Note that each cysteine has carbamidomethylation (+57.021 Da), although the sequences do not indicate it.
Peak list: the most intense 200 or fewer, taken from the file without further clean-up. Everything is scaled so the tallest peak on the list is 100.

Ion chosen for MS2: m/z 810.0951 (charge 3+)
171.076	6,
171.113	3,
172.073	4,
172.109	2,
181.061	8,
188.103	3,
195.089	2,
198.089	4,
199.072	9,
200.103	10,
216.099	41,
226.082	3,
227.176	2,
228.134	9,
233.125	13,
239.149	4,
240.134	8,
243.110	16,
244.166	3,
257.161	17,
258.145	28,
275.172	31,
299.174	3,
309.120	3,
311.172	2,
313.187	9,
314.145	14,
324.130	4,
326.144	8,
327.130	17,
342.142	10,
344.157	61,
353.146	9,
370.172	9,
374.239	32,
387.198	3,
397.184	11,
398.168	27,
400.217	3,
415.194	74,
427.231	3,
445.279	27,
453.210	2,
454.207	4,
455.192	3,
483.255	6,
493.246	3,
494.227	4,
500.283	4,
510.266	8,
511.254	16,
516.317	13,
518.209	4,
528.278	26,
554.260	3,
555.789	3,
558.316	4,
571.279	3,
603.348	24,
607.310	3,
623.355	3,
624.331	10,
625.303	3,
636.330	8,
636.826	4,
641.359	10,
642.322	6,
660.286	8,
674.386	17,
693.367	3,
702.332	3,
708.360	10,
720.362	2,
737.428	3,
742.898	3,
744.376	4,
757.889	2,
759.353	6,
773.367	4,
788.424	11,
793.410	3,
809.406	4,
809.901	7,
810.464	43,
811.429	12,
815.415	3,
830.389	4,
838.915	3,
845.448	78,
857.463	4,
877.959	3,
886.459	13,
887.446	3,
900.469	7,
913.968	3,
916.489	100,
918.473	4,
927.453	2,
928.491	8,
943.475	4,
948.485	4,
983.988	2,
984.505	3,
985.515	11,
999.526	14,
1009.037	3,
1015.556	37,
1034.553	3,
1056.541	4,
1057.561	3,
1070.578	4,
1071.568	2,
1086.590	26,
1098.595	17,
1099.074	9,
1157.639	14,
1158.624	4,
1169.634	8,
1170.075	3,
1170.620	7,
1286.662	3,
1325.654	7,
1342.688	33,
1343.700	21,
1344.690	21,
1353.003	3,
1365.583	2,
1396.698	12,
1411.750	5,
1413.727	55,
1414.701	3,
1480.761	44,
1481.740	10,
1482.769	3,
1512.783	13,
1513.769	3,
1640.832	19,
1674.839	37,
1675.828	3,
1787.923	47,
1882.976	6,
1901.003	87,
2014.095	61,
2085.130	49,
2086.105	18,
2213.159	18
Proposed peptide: TNQAILIGHHGEAAVAGNASAAVQK
Confidence in the match: high, 99%
Competing matches: -
Mods: none
Elemental formula: C103H170N34O34
Calculated monoisotopic mass: 2427.2619 Da
Explained intensity: 76%
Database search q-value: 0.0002
Source protein: Profilin (BJF96_g202, A0A444S5Q3)
Organism: Verticillium dahliae
Stretches of unproven order: T1-N2, G8-H9, H10-G11, Q24-K25
Assignments:
int(IG) 171.113
int(GN) 172.073
int(QA-CO) 172.109
a(2) 188.103
int(GH) 195.089
b(2)-H2O 198.089
b(2)-NH3 199.072
int(QA) 200.103
b(2) 216.099
int(IL) 227.176
int(VQ) 228.134
int(NQ) 243.110
y(2)-H2O 257.161
y(2)-NH3 258.145
y(2) 275.172
int(AVQ) 299.174
int(QAI) 313.187
int(NQA) 314.145
int(HGE) 324.130
b(3)-H2O 326.144
b(3)-NH3 327.130
b(3) 344.157
y(3) 374.239
a(4) 387.198
b(4)-H2O 397.184
b(4)-NH3 398.168
b(4) 415.194
int(NQAI) 427.231
y(4) 445.279
a(5) 500.283
b(5)-H2O 510.266
b(5)-NH3 511.254
y(5) 516.317
b(5) 528.278
y(6) 603.348
b(6)-H2O 623.355
b(6)-NH3 624.331
b(12)(2+) 636.330
b(12)(2+) isotope 636.826
b(6) 641.359
y(7) 674.386
b(7)-NH3 737.428
y(8) 788.424
y(9) 845.448
b(18)(2+) 877.959
y(10) 916.489
b(20)-NH3(2+) 948.485
b(21)-NH3(2+) 983.988
y(11) 1015.556
y(22)-NH3(2+) 1034.553
y(12) 1086.590
y(23)-NH3(2+) 1098.595
y(13) 1157.639
y(14) 1286.662
b(13)-NH3 1325.654
b(13) 1342.688
b(13) isotope 1343.700
b(14)-NH3 1396.698
b(14) 1413.727
y(16) 1480.761
b(15) 1512.783
b(17) 1640.832
y(18) 1674.839
y(19) 1787.923
y(20)-H2O 1882.976
y(20) 1901.003
y(21) 2014.095
y(22) 2085.130
y(23) 2213.159

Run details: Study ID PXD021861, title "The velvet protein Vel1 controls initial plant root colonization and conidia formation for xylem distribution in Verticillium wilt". Biological source: Verticillium dahliae JR2. The sample: strain: JR2; material: mycelium; medium: potato dextrose medium; time: 72 h growth; extract: GFP-Trap affinity pull-down. The proteins were cleaved with trypsin. Which instrument? Q Exactive HF. Where isotope peaks gave a fragment's charge, it was converted to its singly charged m/z.